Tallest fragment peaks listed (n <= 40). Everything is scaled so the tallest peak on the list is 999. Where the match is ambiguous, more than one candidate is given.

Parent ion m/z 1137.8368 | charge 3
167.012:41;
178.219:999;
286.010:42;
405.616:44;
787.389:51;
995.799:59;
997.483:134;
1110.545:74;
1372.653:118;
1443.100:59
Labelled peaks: y7 997.483 | y10 1372.653 | y8 1110.545
Putative peptide: QALVNC[+57.0215]NWSSFNDETC[+57.0215]LMMINMFDK[+114.0429]TK
Confidence: uncertain

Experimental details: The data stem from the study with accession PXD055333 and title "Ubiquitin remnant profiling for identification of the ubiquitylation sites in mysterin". Taxonomy: Homo sapiens. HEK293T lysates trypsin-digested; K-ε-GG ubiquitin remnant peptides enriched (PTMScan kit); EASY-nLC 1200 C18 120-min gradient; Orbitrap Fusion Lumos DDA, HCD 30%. Sample conditions: strain: HEK293T; material: cells; genotype: mysterin RING finger mutant (H4014N) overexpression; extract: K-ε-GG ubiquitin remnant peptide enrichment. The sample was digested using trypsin. The mass spectrometer used was Orbitrap Fusion Lumos, with HCD as the fragmentation method.